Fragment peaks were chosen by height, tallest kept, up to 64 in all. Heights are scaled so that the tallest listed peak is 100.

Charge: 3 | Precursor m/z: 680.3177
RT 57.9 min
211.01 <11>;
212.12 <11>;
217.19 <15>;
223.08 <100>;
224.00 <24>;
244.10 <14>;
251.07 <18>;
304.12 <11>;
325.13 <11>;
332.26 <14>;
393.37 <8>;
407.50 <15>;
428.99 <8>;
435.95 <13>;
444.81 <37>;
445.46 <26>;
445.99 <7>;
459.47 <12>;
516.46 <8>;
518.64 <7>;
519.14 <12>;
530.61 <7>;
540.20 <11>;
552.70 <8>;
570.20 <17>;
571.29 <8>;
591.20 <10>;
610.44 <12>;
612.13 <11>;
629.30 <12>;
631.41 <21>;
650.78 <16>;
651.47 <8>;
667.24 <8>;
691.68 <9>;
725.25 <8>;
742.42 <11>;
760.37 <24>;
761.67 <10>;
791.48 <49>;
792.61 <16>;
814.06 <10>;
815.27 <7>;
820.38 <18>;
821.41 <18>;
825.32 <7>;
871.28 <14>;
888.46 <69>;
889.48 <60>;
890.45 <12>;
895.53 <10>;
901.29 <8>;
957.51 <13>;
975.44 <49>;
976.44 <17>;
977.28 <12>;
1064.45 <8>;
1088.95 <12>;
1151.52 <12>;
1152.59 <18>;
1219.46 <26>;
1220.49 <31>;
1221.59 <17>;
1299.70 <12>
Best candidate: SYYDKYPFSPLSDDVSR
Match probability: 0.99
Formula: C93H131N21O31
Calculated monoisotopic mass: 2037.9320 Da
Precursor mass error: -0.4 ppm
Explained intensity: 43%
Backbone bonds with an ion: 9 of 16
Order not fixed by the main ion series: Y3-K5, L11-S12, D13-R17
Interpreted peaks: a2 at 223.08; y2-H2O at 244.10; b2 at 251.07; y8^2 at 444.81; b7^2 at 459.47; y5 at 591.20; y11^2 at 610.44; a5 at 629.30; y16^3 at 651.47; y12^2 at 691.68; y7 at 791.48; y7 iso1 at 792.61; b6 at 820.38; y8 at 888.46; y9 at 975.44; b8 at 1064.45; b9 at 1151.52; y11 at 1219.46

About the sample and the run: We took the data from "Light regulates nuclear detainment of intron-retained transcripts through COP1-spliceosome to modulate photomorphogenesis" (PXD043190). Sample origin: Arabidopsis thaliana. The sample: genotype: DCS6 overexpression (YFP tag); treatment: immunoprecipitation bait DCS6 (YFP tag). Cleavage enzyme: trypsin. Tandem mass spectra were obtained on Orbitrap Fusion by means of HCD fragmentation. Fragment m/z values are accurate only to about 0.5.